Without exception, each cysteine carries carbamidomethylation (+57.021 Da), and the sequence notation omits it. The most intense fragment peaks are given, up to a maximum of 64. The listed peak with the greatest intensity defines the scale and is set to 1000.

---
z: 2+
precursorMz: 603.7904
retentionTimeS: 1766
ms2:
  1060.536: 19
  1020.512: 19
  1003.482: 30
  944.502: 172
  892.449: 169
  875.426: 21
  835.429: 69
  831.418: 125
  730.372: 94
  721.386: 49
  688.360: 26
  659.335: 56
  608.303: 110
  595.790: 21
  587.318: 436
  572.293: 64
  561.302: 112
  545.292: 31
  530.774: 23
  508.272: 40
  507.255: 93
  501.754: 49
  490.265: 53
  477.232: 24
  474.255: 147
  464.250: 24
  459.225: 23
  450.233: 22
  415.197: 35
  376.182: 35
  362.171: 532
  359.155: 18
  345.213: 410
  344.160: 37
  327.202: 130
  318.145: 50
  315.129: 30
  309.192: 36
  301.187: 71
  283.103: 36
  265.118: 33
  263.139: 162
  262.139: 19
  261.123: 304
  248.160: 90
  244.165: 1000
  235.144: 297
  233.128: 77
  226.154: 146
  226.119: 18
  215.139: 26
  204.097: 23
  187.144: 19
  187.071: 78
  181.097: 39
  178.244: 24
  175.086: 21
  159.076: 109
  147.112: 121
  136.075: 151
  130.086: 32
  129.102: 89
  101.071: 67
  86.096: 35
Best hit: DAQGNLTGW(+15.99)TK
Confidence: 0.90
Modifications: oxidation on W9
Precursor error: -1.2 ppm
Matched intensity: 20%
Order taken from the database: D1-A2
Explained peaks: {"86.10": "L/I immonium", "101.07": "Q immonium", "129.10": "y1-H2O", "130.09": "y1-NH3", "147.11": "y1", "159.08": "a2", "187.07": "b2", "248.16": "y2", "315.13": "b3", "450.23": "y3", "501.75": "y9-H2O²⁺", "507.26": "y4", "608.30": "y5", "721.39": "y6", "835.43": "y7", "875.43": "y8-NH3", "892.45": "y8", "1003.48": "y9-NH3", "1020.51": "y9"}

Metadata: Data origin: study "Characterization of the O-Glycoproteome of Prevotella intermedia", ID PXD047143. The sample was prepared from Prevotella intermedia ATCC 25611 = DSM 20706. The enzyme used for digestion was trypsin. Instrument | Orbitrap Fusion Lumos.